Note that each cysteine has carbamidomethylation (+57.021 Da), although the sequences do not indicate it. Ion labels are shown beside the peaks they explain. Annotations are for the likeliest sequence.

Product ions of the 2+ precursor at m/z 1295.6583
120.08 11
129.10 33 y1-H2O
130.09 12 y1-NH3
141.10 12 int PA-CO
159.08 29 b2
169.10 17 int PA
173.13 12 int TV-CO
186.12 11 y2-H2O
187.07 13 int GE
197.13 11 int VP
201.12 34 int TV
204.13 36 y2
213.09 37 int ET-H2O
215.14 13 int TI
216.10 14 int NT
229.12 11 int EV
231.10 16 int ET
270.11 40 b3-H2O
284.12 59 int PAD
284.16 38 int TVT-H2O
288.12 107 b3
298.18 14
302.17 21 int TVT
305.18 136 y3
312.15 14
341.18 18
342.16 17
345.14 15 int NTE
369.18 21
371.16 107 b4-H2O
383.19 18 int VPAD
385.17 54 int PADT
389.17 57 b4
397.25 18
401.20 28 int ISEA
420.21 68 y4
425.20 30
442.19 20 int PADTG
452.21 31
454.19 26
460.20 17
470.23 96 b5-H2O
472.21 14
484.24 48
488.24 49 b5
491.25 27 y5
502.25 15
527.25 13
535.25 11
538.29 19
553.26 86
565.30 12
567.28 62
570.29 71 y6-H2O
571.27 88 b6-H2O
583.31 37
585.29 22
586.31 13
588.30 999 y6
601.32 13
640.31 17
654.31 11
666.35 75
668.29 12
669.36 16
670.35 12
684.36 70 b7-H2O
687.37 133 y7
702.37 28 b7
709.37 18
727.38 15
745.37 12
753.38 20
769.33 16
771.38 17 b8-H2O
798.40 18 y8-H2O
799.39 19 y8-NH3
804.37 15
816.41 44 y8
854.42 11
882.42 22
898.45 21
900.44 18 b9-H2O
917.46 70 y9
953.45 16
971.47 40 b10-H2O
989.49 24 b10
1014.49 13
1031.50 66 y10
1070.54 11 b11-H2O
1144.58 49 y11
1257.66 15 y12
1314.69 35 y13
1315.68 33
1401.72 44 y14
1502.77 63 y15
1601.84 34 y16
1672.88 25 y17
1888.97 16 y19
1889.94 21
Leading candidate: TGETVTISEAVTSGLLNTEVPADTGK
Estimated confidence: 0.98
Other possibilities: none close
Mods: none
Molecular formula: C109H184N28O44
Calculated mass: 2589.3021 Da
Matched intensity: 77%
Observed mass: 2589.302 Da
Stretches of unproven order: T1-G2, T6-I7, S8-E9, G25-K26

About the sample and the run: Species listed for the study: Spodoptera frugiperda and Trichoplusia ni. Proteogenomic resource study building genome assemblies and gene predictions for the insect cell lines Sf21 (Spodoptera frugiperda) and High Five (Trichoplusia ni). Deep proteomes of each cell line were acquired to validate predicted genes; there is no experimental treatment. The peptides come from proteins digested with trypsin. Note that fragments of known charge are reported as if singly charged.